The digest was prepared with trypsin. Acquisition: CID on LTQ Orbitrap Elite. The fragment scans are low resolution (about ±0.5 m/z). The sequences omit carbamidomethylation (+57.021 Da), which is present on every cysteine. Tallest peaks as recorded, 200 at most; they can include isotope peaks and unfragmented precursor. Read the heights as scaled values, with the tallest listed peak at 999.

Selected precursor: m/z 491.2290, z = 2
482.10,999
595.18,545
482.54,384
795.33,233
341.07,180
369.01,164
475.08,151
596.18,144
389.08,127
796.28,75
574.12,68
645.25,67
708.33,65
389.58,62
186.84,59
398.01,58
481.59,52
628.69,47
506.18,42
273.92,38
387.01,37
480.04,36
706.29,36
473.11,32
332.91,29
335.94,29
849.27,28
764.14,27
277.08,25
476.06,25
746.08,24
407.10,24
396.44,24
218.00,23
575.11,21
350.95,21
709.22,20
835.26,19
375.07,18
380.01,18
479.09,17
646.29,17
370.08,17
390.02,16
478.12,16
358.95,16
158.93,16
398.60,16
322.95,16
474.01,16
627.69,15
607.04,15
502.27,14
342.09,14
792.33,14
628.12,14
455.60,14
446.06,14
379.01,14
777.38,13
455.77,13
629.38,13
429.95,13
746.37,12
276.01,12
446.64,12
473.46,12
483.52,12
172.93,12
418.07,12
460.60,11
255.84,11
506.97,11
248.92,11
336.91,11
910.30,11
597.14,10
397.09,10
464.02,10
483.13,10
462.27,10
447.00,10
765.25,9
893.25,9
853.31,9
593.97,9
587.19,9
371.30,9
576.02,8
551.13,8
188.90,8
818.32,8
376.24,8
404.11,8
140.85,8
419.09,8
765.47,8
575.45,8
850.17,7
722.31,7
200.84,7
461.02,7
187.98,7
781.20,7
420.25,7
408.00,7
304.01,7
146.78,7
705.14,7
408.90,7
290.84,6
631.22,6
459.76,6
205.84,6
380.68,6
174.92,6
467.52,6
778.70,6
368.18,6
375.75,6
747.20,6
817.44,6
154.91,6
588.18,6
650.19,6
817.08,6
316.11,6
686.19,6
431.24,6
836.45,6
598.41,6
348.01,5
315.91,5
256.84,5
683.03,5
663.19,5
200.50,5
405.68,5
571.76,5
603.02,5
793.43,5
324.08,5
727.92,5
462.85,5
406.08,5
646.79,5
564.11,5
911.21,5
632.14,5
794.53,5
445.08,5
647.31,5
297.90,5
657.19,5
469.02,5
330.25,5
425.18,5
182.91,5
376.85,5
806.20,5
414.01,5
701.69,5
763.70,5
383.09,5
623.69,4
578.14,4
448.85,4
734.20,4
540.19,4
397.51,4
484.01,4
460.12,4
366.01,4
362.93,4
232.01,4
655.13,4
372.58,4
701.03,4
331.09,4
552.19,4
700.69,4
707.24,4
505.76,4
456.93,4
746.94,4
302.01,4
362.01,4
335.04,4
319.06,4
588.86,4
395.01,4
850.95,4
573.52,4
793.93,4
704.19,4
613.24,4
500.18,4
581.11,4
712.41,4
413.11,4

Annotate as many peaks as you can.
218.00 -> y2 +AK, 332.91 -> y3 +D, 480.04 -> y4 +F, 595.18 -> y5 +D, 708.33 -> y6 +I, 795.33 -> y7 +S, 398.01 -> y7++, 186.84 -> b2 +AD, 273.92 -> b3 +S, 387.01 -> b4 +I, 764.14 -> b7 +DFD, 389.08 -> y7-H2O++, 369.01 -> b4-H2O, 746.08 -> b7-H2O, 482.10 -> p-H2O++, 370.08 -> b4-H2O iso1, 596.18 -> y5 iso1, 709.22 -> y6 iso1, 765.25 -> b7 iso1, 796.28 -> y7 iso1

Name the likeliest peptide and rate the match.
  ADSIDFDAK	high, 99%